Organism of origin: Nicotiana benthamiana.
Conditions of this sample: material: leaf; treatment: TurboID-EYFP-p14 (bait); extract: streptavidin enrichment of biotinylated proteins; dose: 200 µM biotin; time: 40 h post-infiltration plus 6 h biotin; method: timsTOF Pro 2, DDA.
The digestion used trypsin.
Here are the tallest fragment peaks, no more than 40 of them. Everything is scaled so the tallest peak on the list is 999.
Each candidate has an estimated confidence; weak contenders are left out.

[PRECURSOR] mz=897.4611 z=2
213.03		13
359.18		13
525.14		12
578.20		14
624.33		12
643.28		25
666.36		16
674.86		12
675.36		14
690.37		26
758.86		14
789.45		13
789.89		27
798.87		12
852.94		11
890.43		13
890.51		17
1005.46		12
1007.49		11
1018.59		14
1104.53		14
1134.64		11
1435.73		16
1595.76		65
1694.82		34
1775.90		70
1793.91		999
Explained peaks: 690.37 y6 | 789.45 y7 +V | 890.51 y8 +T | 1018.59 y9 +K | 624.33 y11++ +ND | 674.86 y12++ +T | 1435.73 y13 +S | 1595.76 y14 +C[Carbamidomethyl] | 1694.82 y15 +V | 359.18 b3 +VVC[Carbamidomethyl] | 1005.46 b9 | 1104.53 b10 +V | 789.89 y14-NH3++ | 643.28 b6-H2O | 1793.91 prec | 675.36 y12++ 13C
Proposed sequence: VVC[Carbamidomethyl]STNDKTVSVEVTR [0.99]
Formula: C73H128N22O28S; Theoretical neutral mass: 1792.8989 Da; Error: +4.9 ppm; Intensity explained: 87%; Measured neutral mass: 1792.908 Da